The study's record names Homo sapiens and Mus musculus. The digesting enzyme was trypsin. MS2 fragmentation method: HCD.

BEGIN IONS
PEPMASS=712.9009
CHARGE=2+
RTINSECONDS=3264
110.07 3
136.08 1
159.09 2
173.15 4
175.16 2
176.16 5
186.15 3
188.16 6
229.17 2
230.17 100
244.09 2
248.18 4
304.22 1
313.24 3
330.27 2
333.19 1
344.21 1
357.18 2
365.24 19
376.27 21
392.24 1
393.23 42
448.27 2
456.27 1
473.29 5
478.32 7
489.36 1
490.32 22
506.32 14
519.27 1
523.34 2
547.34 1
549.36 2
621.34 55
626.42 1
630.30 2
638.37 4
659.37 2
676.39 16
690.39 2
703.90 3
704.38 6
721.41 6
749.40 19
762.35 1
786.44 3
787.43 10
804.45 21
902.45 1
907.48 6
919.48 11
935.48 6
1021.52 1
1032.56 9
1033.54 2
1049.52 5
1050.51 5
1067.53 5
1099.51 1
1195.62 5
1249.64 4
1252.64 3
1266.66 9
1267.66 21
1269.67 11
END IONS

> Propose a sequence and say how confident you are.
(+229.16)-YIDQWNK(+229.16)
ID confidence: 99%
Lower-ranked matches: none close

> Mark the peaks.
* 230.17 = intact tag
* 621.34 = b3
* 393.23 = b1
* 490.32 = y2
* 376.27 = y1
* 804.45 = y4
* 365.24 = a1
* 749.40 = b4
* 676.39 = y3
* 506.32 = b2
* 919.48 = y5
* 787.43 = y4-17
* 1032.56 = y6
* 478.32 = a2
* 935.48 = b5
* 704.38 = precursor-17(2+)
* 907.48 = a5
* 721.41 = a4
* 473.29 = y2-17
* 1049.52 = b6
* 786.44 = y4-18
* 703.90 = precursor-18(2+)
* 244.09 = DQ internal
* 357.18 = IDQ internal
* 659.37 = y3-17
* 159.09 = W immonium
* 136.08 = Y immonium
* 1021.52 = a6
* 902.45 = y5-17